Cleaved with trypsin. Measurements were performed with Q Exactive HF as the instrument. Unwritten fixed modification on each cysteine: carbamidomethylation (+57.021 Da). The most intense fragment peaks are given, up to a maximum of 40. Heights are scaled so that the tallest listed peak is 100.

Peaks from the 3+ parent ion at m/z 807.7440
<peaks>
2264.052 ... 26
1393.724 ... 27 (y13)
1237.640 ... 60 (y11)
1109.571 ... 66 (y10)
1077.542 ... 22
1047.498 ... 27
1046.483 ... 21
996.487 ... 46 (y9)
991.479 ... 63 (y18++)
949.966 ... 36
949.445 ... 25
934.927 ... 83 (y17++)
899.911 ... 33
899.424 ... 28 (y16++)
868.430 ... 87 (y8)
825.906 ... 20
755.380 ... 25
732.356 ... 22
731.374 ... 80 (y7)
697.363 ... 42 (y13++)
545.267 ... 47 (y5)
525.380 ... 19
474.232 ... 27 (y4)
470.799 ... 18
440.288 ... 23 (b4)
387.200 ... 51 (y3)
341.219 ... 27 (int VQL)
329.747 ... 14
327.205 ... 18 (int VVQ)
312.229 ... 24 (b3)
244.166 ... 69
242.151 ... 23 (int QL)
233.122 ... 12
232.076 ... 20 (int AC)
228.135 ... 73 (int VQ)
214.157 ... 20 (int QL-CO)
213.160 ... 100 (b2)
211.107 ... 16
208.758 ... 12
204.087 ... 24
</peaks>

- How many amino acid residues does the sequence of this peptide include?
  Number of residues: 22.

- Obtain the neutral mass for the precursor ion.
  First m/z − 1.00728, then × 3: 2420.210 Da.

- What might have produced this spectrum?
  LVVQLACEDGVQLQHSVASPDR
Confidence: 0.99

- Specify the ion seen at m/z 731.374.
  Ion: y7. m/z: 731.374. Corresponds to the last 7 residues (SVASPDR), charge 1+.

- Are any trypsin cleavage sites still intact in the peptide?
  Zero missed sites.